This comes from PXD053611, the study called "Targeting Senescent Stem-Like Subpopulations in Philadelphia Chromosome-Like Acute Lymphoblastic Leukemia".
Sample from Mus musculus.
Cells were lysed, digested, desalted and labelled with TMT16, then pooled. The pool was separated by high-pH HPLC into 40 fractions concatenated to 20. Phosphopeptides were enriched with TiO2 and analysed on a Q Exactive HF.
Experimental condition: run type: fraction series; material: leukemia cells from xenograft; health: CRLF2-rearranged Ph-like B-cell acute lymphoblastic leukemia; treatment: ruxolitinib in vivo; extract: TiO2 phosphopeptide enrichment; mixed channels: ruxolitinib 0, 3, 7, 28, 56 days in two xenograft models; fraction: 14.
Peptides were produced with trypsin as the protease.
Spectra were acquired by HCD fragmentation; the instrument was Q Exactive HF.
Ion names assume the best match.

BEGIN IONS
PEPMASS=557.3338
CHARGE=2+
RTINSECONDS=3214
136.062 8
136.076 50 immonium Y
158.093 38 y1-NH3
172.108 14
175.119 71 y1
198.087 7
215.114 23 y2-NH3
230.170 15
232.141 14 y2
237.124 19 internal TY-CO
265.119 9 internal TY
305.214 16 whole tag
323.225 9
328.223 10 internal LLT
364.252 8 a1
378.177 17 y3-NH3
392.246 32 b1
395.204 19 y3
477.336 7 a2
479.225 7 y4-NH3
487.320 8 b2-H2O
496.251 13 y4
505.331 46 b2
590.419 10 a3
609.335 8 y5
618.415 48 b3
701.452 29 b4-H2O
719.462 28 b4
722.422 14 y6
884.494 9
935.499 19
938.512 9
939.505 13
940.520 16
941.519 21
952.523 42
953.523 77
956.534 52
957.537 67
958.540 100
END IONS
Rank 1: [+304.2071]-SLLTYGR, 0.99
Theoretical neutral mass: 1112.6514 Da | Error: +1.4 ppm | Matched intensity: 53% | Organism: Mus musculus | Order not shown by the fragments: none